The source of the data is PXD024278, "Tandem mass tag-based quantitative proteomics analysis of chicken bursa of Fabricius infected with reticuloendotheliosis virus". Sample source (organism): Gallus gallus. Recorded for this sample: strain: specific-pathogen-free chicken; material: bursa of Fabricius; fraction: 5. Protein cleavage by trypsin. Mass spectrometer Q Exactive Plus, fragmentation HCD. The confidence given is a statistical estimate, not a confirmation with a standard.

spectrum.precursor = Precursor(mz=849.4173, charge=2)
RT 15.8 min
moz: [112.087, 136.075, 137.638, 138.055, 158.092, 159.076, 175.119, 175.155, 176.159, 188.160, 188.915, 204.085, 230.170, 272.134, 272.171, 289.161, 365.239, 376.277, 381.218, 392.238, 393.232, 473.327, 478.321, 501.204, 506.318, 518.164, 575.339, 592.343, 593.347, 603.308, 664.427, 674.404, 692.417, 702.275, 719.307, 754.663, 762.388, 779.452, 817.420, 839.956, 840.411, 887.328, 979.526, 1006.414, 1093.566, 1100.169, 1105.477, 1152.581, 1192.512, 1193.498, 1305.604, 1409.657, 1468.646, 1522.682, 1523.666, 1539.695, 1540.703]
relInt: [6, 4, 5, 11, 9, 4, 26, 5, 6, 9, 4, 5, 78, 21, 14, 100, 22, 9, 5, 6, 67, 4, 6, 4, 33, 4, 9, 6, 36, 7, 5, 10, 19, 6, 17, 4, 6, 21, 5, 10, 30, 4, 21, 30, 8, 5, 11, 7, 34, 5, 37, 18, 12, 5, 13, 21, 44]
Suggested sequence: (tmt)-YLSVSAENSNDNR
Confidence in the match: confident
Chemical formula: C67[13C]4H113N20[15N]O27; Theoretical neutral mass: 1696.8219 Da; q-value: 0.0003; Neutral mass: 1696.820 Da; Stretches of unproven order: A6-E7, S9-D11
What each peak is:
m/z 175.12: y_1
m/z 289.16: y_2
m/z 719.31: y_6
m/z 1006.41: y_9
m/z 1105.48: y_10
m/z 1192.51: y_11
m/z 1305.60: y_12
m/z 393.23: b_1
m/z 506.32: b_2
m/z 593.35: b_3
m/z 692.42: b_4
m/z 779.45: b_5
m/z 979.53: b_7
m/z 1093.57: b_8
m/z 1409.66: b_11
m/z 158.09: y_1-NH3
m/z 272.13: y_2-NH3
m/z 501.20: y_4-NH3
m/z 702.28: y_6-NH3
m/z 575.34: b_3-H2O
m/z 674.40: b_4-H2O
m/z 365.24: a_1
m/z 478.32: a_2
m/z 840.41: prec-H2O^2
m/z 159.08: int(SA)
m/z 112.09: immonium R-NH3
m/z 136.08: immonium Y
m/z 230.17: cleaved tag